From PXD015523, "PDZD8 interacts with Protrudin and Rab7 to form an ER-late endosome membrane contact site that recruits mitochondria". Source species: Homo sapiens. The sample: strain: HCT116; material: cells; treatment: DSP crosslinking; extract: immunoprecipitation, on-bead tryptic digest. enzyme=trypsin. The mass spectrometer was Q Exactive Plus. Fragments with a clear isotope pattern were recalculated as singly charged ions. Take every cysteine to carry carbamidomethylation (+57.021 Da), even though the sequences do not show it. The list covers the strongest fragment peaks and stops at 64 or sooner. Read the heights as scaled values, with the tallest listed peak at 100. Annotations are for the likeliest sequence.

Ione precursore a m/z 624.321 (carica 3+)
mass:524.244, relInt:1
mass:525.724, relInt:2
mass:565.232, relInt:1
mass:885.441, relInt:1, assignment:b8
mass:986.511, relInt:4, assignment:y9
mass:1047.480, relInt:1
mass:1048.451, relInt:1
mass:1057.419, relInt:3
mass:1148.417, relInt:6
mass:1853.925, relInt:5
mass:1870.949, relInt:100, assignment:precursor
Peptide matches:
#1 RQSLTSPDSQSARPANR [0.60]
#2 none of these [0.40]
Measured neutral mass: 1869.941 Da